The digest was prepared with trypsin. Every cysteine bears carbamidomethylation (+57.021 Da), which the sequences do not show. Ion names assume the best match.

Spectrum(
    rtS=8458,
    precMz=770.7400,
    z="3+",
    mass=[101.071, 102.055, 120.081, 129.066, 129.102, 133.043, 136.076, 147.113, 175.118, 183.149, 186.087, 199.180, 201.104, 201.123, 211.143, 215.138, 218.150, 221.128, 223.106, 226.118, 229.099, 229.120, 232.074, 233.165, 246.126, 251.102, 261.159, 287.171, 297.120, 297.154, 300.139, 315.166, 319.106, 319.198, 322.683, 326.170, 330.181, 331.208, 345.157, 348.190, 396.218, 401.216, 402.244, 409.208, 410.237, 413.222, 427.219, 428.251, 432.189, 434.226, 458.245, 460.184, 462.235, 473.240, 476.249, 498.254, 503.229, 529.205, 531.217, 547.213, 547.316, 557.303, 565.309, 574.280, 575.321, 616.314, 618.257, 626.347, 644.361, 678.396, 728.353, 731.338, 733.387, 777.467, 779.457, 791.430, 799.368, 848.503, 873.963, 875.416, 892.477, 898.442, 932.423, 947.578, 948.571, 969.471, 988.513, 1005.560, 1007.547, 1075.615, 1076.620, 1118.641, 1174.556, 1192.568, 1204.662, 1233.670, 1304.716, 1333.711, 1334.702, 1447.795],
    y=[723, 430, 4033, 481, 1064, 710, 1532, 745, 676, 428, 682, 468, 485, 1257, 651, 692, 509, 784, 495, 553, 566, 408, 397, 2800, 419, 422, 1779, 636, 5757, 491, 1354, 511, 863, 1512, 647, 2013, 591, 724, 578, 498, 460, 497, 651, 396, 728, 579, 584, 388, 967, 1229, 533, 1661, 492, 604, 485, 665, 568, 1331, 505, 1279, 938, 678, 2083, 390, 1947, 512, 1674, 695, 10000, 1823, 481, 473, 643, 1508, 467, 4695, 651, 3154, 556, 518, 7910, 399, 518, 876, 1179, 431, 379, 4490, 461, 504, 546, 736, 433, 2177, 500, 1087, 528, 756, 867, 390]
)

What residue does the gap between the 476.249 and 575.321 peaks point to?
Spacing 99.072 -> valine (V), residue mass 99.068.

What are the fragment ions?
147.113 [y1], 218.150 [y2], 319.198 [y3], 434.226 [y4], 644.361 [y6], 322.683 [y6^2], 791.430 [y7], 396.218 [y7^2], 892.477 [y8], 1005.560 [y9], 1118.641 [y10], 1233.670 [y11], 1304.716 [y12], 261.159 [b2], 348.190 [b3], 476.249 [b5], 575.321 [b6], 733.387 [b8], 1192.568 [b12], 129.102 [y1-H2O], 201.123 [y2-NH3], 626.347 [y6-H2O], 330.181 [b3-H2O], 401.216 [b4-H2O], 458.245 [b5-H2O], 557.303 [b6-H2O], 875.416 [b9-H2O], 1174.556 [b12-H2O], 233.165 [a2], 101.071 [internal-AG-CO], 129.066 [internal-AG], 183.149 [internal-PL-CO], 211.143 [internal-PL], 215.138 [internal-IT], 229.120 [internal-DI], 232.074 [internal-AC], 315.166 [internal-SAGV], 319.106 [internal-SAC], 326.170 [internal-PLD], 345.157 [internal-ACL], 427.219 [internal-PLDT], 432.189 [internal-SACL], 460.184 [internal-CLAD], 473.240 [internal-FPLD], 498.254 [internal-PLDTA], 120.081 [Imm-F], 133.043 [Imm-C(cam)]

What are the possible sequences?
IFSAGVSACLADIITFPLDTAK (0.99)